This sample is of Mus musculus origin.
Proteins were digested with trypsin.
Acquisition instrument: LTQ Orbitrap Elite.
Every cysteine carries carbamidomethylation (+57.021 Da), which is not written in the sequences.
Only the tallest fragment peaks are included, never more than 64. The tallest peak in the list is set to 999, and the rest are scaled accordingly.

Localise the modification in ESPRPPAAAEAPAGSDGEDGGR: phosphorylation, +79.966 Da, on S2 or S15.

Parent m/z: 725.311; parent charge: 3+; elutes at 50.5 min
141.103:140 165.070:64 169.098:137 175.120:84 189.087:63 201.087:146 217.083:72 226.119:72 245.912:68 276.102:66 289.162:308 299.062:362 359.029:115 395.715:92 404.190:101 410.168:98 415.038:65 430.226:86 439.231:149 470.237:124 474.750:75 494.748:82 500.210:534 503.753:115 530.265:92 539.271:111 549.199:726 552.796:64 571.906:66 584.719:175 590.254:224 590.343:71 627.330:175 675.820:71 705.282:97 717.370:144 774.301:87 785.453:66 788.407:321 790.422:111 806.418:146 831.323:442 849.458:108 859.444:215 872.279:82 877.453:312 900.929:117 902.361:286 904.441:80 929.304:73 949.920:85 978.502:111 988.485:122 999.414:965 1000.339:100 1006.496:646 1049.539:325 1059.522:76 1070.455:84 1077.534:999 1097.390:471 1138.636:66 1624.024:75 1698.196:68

For y11++ at 549.199, b10 at 1006.496 and b11 at 1077.534, S15 gives a match and placement on S2 gives none. It sits on S15: ESPRPPAAAEAPAGS(ph)DGEDGGR.

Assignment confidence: very strong
Assigned peaks:
int(PA-CO) 141.103
int(PA) 169.098
y1 175.120
a2 189.087
int(AE) 201.087
b2 217.083
int(PAG) 226.119
y3 289.162
y4 404.190
b9-H2O++ 430.226
b9++ 439.231
b4 470.237
b10-H2O++ 494.748
y11-H3PO4++ 500.210
b10++ 503.753
b11-H2O++ 530.265
b11++ 539.271
y11++ 549.199
y12++ 584.719
y6 590.254
int(PRPPAA) 590.343
y7 705.282
b7-H2O 717.370
y8-H3PO4 774.301
b8-H2O 788.407
b8 806.418
y9-H3PO4 831.323
a9 849.458
b9-H2O 859.444
y8 872.279
b9 877.453
y10-H3PO4 902.361
y9 929.304
a10 978.502
b10-H2O 988.485
y11-H3PO4 999.414
y10 1000.339
b10 1006.496
a11 1049.539
b11-H2O 1059.522
y12-H3PO4 1070.455
b11 1077.534
y11 1097.390